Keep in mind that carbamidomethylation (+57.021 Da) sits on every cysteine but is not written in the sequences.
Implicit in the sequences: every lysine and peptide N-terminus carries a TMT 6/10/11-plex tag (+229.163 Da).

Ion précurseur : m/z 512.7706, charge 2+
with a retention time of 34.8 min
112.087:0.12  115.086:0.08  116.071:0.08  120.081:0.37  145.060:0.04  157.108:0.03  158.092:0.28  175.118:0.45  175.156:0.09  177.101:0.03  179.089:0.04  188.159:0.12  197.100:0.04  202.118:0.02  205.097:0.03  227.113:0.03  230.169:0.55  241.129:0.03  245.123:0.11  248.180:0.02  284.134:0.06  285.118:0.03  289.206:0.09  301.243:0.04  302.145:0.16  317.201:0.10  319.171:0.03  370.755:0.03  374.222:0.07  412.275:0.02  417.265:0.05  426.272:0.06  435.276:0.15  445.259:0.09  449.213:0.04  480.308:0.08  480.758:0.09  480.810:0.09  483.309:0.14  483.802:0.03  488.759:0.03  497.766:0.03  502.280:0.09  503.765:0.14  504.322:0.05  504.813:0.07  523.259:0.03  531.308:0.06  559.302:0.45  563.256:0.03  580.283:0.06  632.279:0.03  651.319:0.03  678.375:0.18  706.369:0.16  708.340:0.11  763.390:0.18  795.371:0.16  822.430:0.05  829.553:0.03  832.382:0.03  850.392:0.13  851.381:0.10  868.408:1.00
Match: SGAGGFGSR
Confidence: almost certain
Modified residues: only the fixed ones; Molecular formula: C40[13C]4H70N13[15N]O14; Calculated monoisotopic mass: 1023.5300 Da; Precursor error: -3.3 ppm; Bonds covered: 8 of 8; Observed mass: 1023.527 Da; Order taken from the database: none
Annotated peaks: 112.087 immonium R-NH3 | 120.081 immonium F | 145.060 int. GS | 157.108 y1-H2O | 158.092 y1-NH3 | 175.118 y1 | 177.101 int. GF-CO | 205.097 int. GF | 230.169 tag ion | 245.123 y2-NH3 | 289.206 a1 | 302.145 y3-NH3 | 317.201 b1 | 319.171 y3 | 374.222 b2 | 417.265 a3 | 445.259 b3 | 449.213 y4-NH3 | 502.280 b4 | 503.765 precursor-H2O++ | 523.259 y5 | 531.308 a5 | 559.302 b5 | 563.256 y6-NH3 | 580.283 y6 | 651.319 y7 | 678.375 a6 | 706.369 b6 | 708.340 y8 | 763.390 b7

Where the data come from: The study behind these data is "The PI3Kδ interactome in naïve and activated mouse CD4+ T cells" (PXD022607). Organism: Mus musculus. For digestion, trypsin was used. The fragmentation method was HCD, and the measurements were made on Q Exactive Plus.